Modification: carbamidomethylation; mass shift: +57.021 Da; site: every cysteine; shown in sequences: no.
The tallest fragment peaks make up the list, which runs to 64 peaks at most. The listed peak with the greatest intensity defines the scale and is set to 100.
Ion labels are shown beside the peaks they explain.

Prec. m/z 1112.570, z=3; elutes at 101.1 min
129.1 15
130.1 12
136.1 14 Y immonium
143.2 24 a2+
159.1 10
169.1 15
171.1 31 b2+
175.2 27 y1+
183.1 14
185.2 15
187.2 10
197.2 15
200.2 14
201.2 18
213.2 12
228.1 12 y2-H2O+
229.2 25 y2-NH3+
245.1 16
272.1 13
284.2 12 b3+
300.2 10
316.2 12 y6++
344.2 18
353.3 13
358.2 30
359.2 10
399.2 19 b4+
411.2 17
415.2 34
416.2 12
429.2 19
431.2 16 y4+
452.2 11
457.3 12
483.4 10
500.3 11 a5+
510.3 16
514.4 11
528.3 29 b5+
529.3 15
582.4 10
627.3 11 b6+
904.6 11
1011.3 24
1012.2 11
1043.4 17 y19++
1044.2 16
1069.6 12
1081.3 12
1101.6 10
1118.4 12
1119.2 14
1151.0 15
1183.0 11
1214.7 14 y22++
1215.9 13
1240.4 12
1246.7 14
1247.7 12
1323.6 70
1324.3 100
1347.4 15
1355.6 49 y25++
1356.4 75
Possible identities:
1. AVLDEVPALEVDYLQVRDPM(ox)LGPAPAEGQAR - probable, 90%
Mods: oxidation on M20 | Elemental formula: C146H235N39O48S | Calculated mass: 3334.6867 Da | Species: Mycolicibacterium smegmatis | Neutral mass: 3334.688 Da | Stretches of unproven order: A1-V2, P7-L9, E10-D12, Y13-P25, A26-E27, G28-A30

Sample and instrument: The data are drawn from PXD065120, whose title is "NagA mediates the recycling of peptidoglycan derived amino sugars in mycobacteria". Taxonomy: Mycolicibacterium smegmatis. Sample details: material: whole cells; medium: Middlebrook 7H9; time: mid-exponential phase (OD600 0.8); genotype: nagA deletion mutant. Proteins were subjected to digestion with trypsin. Measured on Orbitrap Fusion. The fragment scans are low resolution (about ±0.5 m/z).